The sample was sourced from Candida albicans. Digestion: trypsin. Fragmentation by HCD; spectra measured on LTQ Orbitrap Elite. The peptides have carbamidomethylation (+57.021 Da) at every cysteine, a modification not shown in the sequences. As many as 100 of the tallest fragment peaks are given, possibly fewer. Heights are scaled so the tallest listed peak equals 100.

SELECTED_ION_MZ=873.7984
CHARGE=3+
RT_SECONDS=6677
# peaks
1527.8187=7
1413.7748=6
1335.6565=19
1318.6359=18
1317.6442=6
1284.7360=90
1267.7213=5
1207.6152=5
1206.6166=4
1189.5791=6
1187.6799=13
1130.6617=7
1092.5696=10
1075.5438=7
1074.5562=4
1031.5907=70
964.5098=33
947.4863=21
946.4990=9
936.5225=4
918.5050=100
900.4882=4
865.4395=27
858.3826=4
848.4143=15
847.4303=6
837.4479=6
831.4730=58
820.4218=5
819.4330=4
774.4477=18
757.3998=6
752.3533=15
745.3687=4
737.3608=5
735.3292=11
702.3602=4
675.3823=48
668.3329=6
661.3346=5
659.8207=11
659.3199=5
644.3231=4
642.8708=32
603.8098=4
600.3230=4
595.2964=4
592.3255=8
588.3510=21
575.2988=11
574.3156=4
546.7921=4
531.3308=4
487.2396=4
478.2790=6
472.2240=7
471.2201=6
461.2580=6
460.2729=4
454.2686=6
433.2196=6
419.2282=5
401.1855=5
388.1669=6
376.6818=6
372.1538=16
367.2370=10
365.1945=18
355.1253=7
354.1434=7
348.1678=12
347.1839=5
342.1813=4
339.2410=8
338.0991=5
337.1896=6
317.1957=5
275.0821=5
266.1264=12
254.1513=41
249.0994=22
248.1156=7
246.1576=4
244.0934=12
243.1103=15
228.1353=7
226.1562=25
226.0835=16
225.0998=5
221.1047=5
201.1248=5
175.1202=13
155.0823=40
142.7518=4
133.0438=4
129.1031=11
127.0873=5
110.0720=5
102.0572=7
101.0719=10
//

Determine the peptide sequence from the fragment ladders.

Precursor at m/z 873.7984 and 3+, hence neutral mass 2618.373 Da.

For the y series, read from the C-terminus and start from water plus a proton (19.018):
y1 175.1202: +156.1024 = R
y2 246.1576: +71.0374 = A
y3 317.1957: +71.0381 = A
y5 531.3308: +214.1351 = a gap, perhaps L/I + T
y6 588.3510: +57.0202 = G
y7 675.3823: +87.0313 = S
y8 774.4477: +99.0654 = V
y9 831.4730: +57.0253 = G
y10 918.5050: +87.0320 = S
y11 1031.5907: +113.0857 = L/I
y12 1130.6617: +99.0710 = V
y13 1187.6799: +57.0182 = G
y14 1284.7360: +97.0561 = P
y15 1413.7748: +129.0388 = E
y16 1527.8187: +114.0439 = N
Whole peptide (MH+) minus the last y ion: 1091.56 = an open gap

b ions: N-terminus first, starting mass one proton (1.007):
b2 266.1264: +265.1191 = a gap, perhaps H + Q
b3 365.1945: +99.0681 = V
b4 478.2790: +113.0845 = L/I
b5 592.3255: +114.0465 = N
b6 752.3533: +160.0278 = C(+57.02)
b7 865.4395: +113.0862 = L/I
b8 964.5098: +99.0703 = V
b9 1092.5696: +128.0598 = Q
b10 1206.6166: +114.0470 = N
b11 1335.6565: +129.0399 = E

From these steps alone: (265.1191 Da)VLNCLVQNEPGVLSGVSG(214.1351 Da)AAR. Each L may be isoleucine.

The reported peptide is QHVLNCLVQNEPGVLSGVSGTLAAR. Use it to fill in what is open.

QH accounts for the 265.1191 gap (calc. 265.117).
TL accounts for the 214.1351 gap (calc. 214.132).
Total: 2618.360 Da calculated, 2618.373 Da from the precursor.

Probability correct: 99%
Labelled peaks:
| m/z | ion |
|---|---|
| 175.1202 | y(1) +R |
| 246.1576 | y(2) +A |
| 317.1957 | y(3) +A |
| 531.3308 | y(5) +TL |
| 588.3510 | y(6) +G |
| 675.3823 | y(7) +S |
| 774.4477 | y(8) +V |
| 831.4730 | y(9) +G |
| 918.5050 | y(10) +S |
| 1031.5907 | y(11) +L |
| 1130.6617 | y(12) +V |
| 1187.6799 | y(13) +G |
| 1284.7360 | y(14) +P |
| 642.8708 | y(14)++ |
| 1413.7748 | y(15) +E |
| 1527.8187 | y(16) +N |
| 266.1264 | b(2) +QH |
| 365.1945 | b(3) +V |
| 478.2790 | b(4) +L |
| 592.3255 | b(5) +N |
| 752.3533 | b(6) +C |
| 376.6818 | b(6)++ |
| 865.4395 | b(7) +L |
| 433.2196 | b(7)++ |
| 964.5098 | b(8) +V |
| 1092.5696 | b(9) +Q |
| 546.7921 | b(9)++ |
| 1206.6166 | b(10) +N |
| 603.8098 | b(10)++ |
| 1335.6565 | b(11) +E |
| 668.3329 | b(11)++ |
| 745.3687 | b(13)++ +PG |
| 900.4882 | y(10)-H2O |
| 819.4330 | y(17)-H2O++ |
| 248.1156 | b(2)-H2O |
| 249.0994 | b(2)-NH3 |
| 347.1839 | b(3)-H2O |
| 348.1678 | b(3)-NH3 |
| 460.2729 | b(4)-H2O |
| 461.2580 | b(4)-NH3 |
| 574.3156 | b(5)-H2O |
| 575.2988 | b(5)-NH3 |
| 735.3292 | b(6)-NH3 |
| 847.4303 | b(7)-H2O |
| 848.4143 | b(7)-NH3 |
| 946.4990 | b(8)-H2O |
| 947.4863 | b(8)-NH3 |
| 1074.5562 | b(9)-H2O |
| 1075.5438 | b(9)-NH3 |
| 1189.5791 | b(10)-NH3 |
| 595.2964 | b(10)-NH3++ |
| 1317.6442 | b(11)-H2O |
| 1318.6359 | b(11)-NH3 |
| 659.3199 | b(11)-H2O++ |
| 659.8207 | b(11)-NH3++ |
| 101.0719 | a(1) |
| 837.4479 | a(7) |
| 127.0873 | int. PG-CO |
| 155.0823 | int. PG |
| 201.1248 | int. LS |
| 226.0835 | int. NE-H2O |
| 228.1353 | int. LN |
| 243.1103 | int. QN |
| 244.0934 | int. NE |
| 254.1513 | int. PGV |
| 275.0821 | int. NC |
| 342.1813 | int. VQN |
| 354.1434 | int. QNE-H2O |
| 367.2370 | int. PGVL |
| 372.1538 | int. QNE |
| 388.1669 | int. LNC |
| 454.2686 | int. PGVLS |
| 471.2201 | int. VQNE |
| 487.2396 | int. VLNC |
| 102.0572 | imm E |
| 110.0720 | imm H |
| 133.0438 | imm C(cam) |
| 1207.6152 | b(10) 13C |